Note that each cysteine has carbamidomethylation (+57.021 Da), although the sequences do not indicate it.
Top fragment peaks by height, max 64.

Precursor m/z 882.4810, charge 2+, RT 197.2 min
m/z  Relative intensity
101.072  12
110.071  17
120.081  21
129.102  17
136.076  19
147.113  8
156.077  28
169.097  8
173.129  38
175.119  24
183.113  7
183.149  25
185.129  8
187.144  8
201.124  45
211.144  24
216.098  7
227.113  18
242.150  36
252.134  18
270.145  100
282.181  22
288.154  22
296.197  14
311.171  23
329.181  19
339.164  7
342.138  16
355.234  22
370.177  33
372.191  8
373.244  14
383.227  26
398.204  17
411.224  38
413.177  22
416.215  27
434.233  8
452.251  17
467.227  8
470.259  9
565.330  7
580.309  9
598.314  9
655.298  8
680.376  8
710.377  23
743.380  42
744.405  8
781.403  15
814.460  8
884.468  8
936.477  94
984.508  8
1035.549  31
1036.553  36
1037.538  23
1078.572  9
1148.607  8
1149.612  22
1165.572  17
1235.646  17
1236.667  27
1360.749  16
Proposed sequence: ISSIQSIVPALEIAN(deam)AH [firm]
Elemental formula: C78H130N20O26 | Calculated monoisotopic mass: 1762.9465 Da | Bonds covered: 10 of 16 | From protein: 60 kDa heat shock protein, mitochondrial (HSPD1, P10809) | Organism: Homo sapiens | Measured neutral mass: 1762.947 Da | Order taken from the database: I1-S2, I4-Q5, S6-I7, P9-L11, E12-I13
Fragment ions:
| m/z | ion |
|---|---|
| 101.072 | Imm-Q |
| 110.071 | Imm-H |
| 156.077 | y1 |
| 173.129 | a2 |
| 183.113 | b2-18 |
| 201.124 | b2 |
| 227.113 | y2 |
| 270.145 | b3-18 |
| 282.181 | internal PAL |
| 288.154 | b3 |
| 311.171 | internal SIQ-18 |
| 329.181 | internal SIQ |
| 342.138 | y3 |
| 383.227 | b4-18 |
| 411.224 | internal PALE |
| 413.177 | y4 |
| 416.215 | internal SSIQ |
| 598.314 | b6-18 |
| 655.298 | y6 |
| 936.477 | y9 |
| 1035.549 | y10 |
| 1036.553 | y10 13C |
| 1235.646 | y12 |

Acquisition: The specimen is from Homo sapiens. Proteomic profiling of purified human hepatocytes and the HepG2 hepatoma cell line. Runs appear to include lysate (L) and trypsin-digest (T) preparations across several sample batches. Conditions of this sample: method: Q Exactive, LC-MS/MS. Fragmented using HCD.